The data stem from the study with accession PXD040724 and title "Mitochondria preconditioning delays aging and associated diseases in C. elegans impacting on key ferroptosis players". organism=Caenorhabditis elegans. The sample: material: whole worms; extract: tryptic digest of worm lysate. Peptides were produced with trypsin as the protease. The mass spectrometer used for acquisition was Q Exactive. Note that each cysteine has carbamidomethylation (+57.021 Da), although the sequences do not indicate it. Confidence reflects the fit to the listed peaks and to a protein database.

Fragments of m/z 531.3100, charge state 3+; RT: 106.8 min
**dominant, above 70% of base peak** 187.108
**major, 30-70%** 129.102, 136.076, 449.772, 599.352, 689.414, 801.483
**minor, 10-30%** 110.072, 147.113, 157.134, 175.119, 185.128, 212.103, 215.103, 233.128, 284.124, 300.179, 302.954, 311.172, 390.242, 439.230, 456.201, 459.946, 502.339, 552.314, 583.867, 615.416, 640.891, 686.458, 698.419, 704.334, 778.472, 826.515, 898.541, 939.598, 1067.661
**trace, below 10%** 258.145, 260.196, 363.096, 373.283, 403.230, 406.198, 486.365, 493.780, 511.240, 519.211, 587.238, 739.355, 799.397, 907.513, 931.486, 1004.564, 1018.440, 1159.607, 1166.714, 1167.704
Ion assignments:
a2	187.11
y5	599.35
y12++	689.41
y5++	300.18
y7	826.52
y1	175.12
y6	698.42
y12+++	459.95
int(PNVQI)	552.31
int(PNVQ)	439.23
y8	939.60
int(VPN)	311.17
b2	215.10
y11++	640.89
y10++	583.87
y9	1067.66
y3	403.23
Hits:
* DVPNVQIKVPVIDR | confident
Modifications: none
Molecular formula: C71H122N20O21
Precursor mass error: -0.7 ppm
Share of listed intensity explained: 46%
Bond coverage: 10 of 13
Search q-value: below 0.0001
Protein: Phosphoacetylglucosamine mutase (pgm-3, Q19680)
Residues the ladder does not order: D1-V2, P10-V11, I12-D13
Likely co-fragmented peptide: HFNGMPEYELLIK (3+, m/z 530.94): y1 147.11, y2 260.20, y3 373.28, b4 456.20, y4 486.37, b5 587.24, y6 778.47, y7 907.51, y8 1004.56